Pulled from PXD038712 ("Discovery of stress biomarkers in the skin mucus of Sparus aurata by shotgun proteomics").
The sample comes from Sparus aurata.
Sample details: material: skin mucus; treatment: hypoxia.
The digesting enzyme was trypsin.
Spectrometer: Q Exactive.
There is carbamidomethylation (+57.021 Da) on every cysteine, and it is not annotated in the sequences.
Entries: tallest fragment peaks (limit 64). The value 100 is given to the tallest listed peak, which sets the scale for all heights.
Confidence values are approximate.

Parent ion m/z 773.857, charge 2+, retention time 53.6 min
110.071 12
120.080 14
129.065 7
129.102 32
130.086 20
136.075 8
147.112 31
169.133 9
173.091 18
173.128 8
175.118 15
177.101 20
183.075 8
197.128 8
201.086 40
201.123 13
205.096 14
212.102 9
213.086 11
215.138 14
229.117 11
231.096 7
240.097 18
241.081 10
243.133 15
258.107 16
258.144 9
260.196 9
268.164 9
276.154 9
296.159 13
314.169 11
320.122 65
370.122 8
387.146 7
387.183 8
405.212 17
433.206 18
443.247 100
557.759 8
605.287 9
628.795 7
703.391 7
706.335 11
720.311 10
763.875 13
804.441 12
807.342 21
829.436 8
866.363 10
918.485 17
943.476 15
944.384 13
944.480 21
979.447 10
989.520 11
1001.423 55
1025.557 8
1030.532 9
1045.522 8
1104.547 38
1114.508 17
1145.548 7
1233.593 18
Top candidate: GFDLIGHSNSDQEK
ID confidence: almost certain
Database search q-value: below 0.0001; Measured neutral mass: 1545.699 Da
Peak annotations: H immonium = 110.07; F immonium = 120.08; y1-H2O = 129.10; y1-NH3 = 130.09; y1 = 147.11; a2 = 177.10; b2 = 205.10; y2-H2O = 258.14; y2 = 276.15; b3 = 320.12; y3-NH3 = 387.18; a4 = 405.21; b4 = 433.21; y10^2 = 557.76; y6 = 720.31; y7 = 807.34; y9 = 1001.42; y10 = 1114.51